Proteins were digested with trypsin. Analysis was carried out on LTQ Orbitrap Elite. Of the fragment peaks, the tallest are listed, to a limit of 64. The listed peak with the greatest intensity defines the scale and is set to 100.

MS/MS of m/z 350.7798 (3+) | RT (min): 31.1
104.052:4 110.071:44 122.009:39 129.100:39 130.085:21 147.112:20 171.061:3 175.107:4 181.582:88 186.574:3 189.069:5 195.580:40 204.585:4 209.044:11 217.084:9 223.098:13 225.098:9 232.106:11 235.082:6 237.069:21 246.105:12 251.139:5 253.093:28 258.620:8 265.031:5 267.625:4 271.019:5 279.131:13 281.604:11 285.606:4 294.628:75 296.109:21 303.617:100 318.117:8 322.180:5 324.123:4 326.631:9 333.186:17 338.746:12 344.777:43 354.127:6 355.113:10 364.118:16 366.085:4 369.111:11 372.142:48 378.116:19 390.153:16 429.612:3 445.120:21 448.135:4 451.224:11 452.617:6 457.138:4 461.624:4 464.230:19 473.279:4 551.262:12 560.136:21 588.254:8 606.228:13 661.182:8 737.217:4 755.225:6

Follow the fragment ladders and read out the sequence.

The precursor is at m/z 350.7798, its charge is 3+, and its neutral mass is 1049.318 Da.

Here is the y series, read from the C-terminus and starting from water plus a proton (19.018):
y1 147.112: +128.094 = K
y2 296.109: +148.997 = C(+45.99)
y4 560.136: +264.027 = tentatively C(+45.99) + D, order unknown
y5 661.182: +101.046 = T
The whole peptide (MH+) lies 389.14 above the last y ion, matching residues not identified by this step

b series from the N-terminal end, starting value H+ (1.007):
b2 253.093: +252.086 = tentatively D + H, order unknown
b3 390.153: +137.060 = H
b5 606.228: +216.075 = tentatively D + T, or E + S, order unknown
b6 755.225: +148.997 = C(+45.99)
Subtracting water and the last b ion from MH+: 277.09 = tentatively C(+45.99) + K, or N + Y, order unknown

b 606.228 plus y 560.136 differs from the neutral mass plus two protons by 115.03 = D

Reading, N- to C-terminus: <252.086>HTDC[+45.9877]C[+45.9877]K (unresolved stretches are given as masses).

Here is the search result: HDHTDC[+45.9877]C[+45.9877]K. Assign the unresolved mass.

- HD: calculated 252.086, observed 252.086
Whole peptide: calculated 1049.319 Da, measured 1049.318.

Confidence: 0.99
Marked peaks: 303.62 (b5++) | 372.14 (b3-H2O+) | 110.07 (imm(H)) | 344.78 (precursor-H2O+++) | 195.58 (b3++) | 253.09 (b2+) | 130.09 (y1-NH3+) | 296.11 (y2+) | 560.14 (y4+) | 147.11 (y1+) | 378.12 (b6++) | 390.15 (b3+) | 606.23 (b5+) | 246.11 (b4++) | 369.11 (b6-H2O++) | 217.08 (internal-TD) | 225.10 (a2+) | 661.18 (y5+) | 235.08 (b2-H2O+) | 755.23 (b6+) | 452.62 (b7++) | 265.03 (internal-DC[+45.9877]) | 457.14 (y7++) | 737.22 (b6-H2O+) | 448.14 (y7-H2O++) | 186.57 (b3-H2O++)